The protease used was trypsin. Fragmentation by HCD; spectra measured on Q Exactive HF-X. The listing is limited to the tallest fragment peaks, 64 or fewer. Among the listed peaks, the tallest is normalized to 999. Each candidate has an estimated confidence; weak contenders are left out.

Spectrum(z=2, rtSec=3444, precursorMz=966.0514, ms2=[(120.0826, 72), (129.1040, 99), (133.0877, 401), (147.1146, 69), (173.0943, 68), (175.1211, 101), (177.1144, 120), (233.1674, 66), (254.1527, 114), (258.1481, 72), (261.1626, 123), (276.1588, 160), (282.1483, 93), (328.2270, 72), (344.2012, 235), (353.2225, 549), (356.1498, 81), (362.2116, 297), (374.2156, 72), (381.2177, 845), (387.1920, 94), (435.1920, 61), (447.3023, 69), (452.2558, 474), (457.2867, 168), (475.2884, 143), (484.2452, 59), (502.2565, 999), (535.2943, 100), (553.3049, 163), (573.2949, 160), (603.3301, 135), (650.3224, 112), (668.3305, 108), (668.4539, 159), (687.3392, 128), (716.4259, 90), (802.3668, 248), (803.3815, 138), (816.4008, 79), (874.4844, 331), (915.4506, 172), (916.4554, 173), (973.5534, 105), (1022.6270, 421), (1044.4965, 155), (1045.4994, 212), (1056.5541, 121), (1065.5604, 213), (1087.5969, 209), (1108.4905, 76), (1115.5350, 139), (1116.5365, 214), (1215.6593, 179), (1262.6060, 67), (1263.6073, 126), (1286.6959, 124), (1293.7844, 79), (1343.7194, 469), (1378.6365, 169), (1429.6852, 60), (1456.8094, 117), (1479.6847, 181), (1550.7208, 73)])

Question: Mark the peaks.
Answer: y1 +R = 175.1211; y3 +AQ = 374.2156; y5 +QT = 603.3301; y8 +ASL = 874.4844; y9 +V = 973.5534; y10 +N = 1087.5969; y11 +Q = 1215.6593; y12 +A = 1286.6959; y13 +G = 1343.7194; b2 +LF = 261.1626; b3 +T = 362.2116; y10-H2O++ = 535.2943; b3-H2O = 344.2012; b4-H2O = 457.2867; a2 = 233.1674; internal VAS = 258.1481; internal TLL = 328.2270; Imm-F = 120.0826

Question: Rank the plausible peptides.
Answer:
#1 LFTLLGAQNVASLQTAQR, 99%